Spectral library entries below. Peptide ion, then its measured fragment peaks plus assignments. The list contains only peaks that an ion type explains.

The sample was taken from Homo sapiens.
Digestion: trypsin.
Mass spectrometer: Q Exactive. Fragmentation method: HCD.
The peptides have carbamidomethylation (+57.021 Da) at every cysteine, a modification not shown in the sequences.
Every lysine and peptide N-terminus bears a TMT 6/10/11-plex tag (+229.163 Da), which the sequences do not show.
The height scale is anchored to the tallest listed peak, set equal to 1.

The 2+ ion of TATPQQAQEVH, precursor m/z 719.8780
ion at 156.077, 1.00 "y1" | ion at 200.103, 0.09 "QA internal" | ion at 226.119, 0.24 "PQ internal" | ion at 230.170, 0.13 "tag ion" | ion at 237.135, 0.12 "y2-H2O" | ion at 255.145, 0.15 "y2" | ion at 311.135, 0.04 "AQE-H2O internal" | ion at 329.146, 0.03 "AQE internal" | ion at 331.218, 0.15 "b1" | ion at 354.177, 0.19 "PQQ internal"
ion at 366.177, 0.07 "y3-H2O" | ion at 402.255, 0.22 "b2" | ion at 425.215, 0.04 "PQQA internal" | ion at 475.309, 0.10 "a3" | ion at 485.294, 0.12 "b3-H2O" | ion at 495.220, 0.04 "y4-NH3" | ion at 503.303, 0.97 "b3" | ion at 583.287, 0.04 "y5" | ion at 682.314, 0.08 "PQQAQE internal" | ion at 700.419, 0.08 "a5"
ion at 728.415, 0.39 "b5" | ion at 828.478, 0.07 "a6" | ion at 856.471, 0.31 "b6" | ion at 927.510, 0.25 "b7" | ion at 936.447, 0.03 "y8" | ion at 1055.566, 0.14 "b8" | ion at 1156.615, 0.07 "a9" | ion at 1184.609, 0.26 "b9" | ion at 1283.690, 0.04 "b10"
Match confidence: 0.99

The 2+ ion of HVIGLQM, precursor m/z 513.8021
ion at 143.118, 0.13 "IG-CO internal" | ion at 150.058, 0.12 "y1" | ion at 171.112, 0.07 "IG internal" | ion at 230.170, 0.29 "tag ion" | ion at 242.150, 0.02 "LQ internal" | ion at 260.106, 0.33 "y2-H2O" | ion at 261.090, 0.15 "y2-NH3" | ion at 299.171, 0.02 "GLQ internal" | ion at 318.705, 0.17 "b4(2+)" | ion at 339.234, 0.11 "a1"
ion at 367.229, 1.00 "b1" | ion at 438.303, 0.13 "a2" | ion at 466.297, 0.78 "b2" | ion at 551.387, 0.05 "a3" | ion at 579.381, 0.34 "b3" | ion at 636.403, 0.81 "b4" | ion at 721.493, 0.16 "a5" | ion at 749.486, 0.19 "b5"
Match confidence: 0.99

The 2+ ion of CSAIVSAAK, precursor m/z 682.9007
ion at 230.170, 1.00 "tag ion" | ion at 272.160, 0.03 "SAI internal" | ion at 362.206, 0.16 "a1" | ion at 376.275, 0.28 "y1" | ion at 390.200, 0.28 "b1" | ion at 447.312, 0.22 "y2" | ion at 449.238, 0.12 "a2" | ion at 477.231, 0.18 "b2" | ion at 518.349, 0.16 "y3" | ion at 520.274, 0.06 "a3"
ion at 548.270, 0.49 "b3" | ion at 605.381, 0.46 "y4" | ion at 633.360, 0.10 "a4" | ion at 661.354, 0.47 "b4" | ion at 673.900, 0.04 "precursor-H2O(2+)" | ion at 704.452, 0.32 "y5" | ion at 760.423, 0.22 "b5" | ion at 817.535, 0.13 "y6" | ion at 847.453, 0.15 "b6" | ion at 888.568, 0.09 "y7"
ion at 900.485, 0.04 "b7-H2O" | ion at 918.493, 0.04 "b7" | ion at 975.606, 0.13 "y8" | ion at 989.526, 0.04 "b8"
Match confidence: 0.99